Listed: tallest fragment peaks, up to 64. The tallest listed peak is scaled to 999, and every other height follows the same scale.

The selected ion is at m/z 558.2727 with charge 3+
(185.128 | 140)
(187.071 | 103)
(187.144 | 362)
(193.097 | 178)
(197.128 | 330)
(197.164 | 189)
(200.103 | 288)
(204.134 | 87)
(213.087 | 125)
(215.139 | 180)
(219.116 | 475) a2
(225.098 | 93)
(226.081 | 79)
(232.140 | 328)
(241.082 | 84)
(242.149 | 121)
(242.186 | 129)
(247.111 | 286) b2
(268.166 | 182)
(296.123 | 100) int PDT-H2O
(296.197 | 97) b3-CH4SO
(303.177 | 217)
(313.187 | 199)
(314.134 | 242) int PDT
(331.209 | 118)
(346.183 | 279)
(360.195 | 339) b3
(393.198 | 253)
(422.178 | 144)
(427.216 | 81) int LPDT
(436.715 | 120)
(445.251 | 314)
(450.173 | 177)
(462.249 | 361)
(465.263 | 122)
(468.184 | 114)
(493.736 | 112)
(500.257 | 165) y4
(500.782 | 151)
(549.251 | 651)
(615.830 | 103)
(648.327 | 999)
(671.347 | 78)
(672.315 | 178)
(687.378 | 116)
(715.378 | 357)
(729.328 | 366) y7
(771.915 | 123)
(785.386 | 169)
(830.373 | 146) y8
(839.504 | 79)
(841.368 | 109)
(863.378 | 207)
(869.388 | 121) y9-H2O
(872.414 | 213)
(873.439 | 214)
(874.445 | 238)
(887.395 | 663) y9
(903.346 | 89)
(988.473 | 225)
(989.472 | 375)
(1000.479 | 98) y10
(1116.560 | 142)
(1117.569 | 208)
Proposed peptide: M[Oxidation]VLPDTLGTGGDSHTR (secure, 99%)
PTMs: oxidation on M1
Elemental formula: C68H113N21O26S
Mass error: +4.6 ppm
Explained intensity: 23%
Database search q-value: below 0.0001
From protein: Aconitate hydratase B (acn, Q8KEY9)
Observed mass: 1671.796 Da
Stretches of unproven order: M1-V2, P4-T6, G10-D12, S13-R16

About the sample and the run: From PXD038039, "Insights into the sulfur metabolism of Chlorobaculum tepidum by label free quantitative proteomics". The sample is from Chlorobaculum tepidum TLS. Sample conditions: material: whole cell lysate; time: 20 hours post incubation. Proteolysis was carried out with trypsin. Fragmentation used: HCD.